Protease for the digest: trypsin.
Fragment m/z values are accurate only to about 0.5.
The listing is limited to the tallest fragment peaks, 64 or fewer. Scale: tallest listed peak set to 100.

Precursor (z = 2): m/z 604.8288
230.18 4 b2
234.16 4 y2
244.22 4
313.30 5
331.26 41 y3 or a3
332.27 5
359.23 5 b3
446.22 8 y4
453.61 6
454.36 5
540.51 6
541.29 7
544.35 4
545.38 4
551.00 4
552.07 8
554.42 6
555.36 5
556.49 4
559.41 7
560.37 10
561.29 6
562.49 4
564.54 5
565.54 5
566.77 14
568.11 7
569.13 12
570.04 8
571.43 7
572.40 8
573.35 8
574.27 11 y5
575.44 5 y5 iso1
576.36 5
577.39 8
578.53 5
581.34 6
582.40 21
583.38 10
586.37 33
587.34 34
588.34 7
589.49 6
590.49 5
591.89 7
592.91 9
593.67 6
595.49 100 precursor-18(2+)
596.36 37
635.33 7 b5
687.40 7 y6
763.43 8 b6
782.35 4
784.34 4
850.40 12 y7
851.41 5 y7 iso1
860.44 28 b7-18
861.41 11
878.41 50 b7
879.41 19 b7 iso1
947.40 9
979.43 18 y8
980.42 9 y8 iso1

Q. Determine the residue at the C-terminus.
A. K, lysine.

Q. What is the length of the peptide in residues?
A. 10 residues in total.

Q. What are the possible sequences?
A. TKEYLKDPSK, firm

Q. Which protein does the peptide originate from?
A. 60S acidic ribosomal protein P0 (CGI_10010682, K1QWX2), residues 265 to 274 (other genes whose proteins hold it: 1).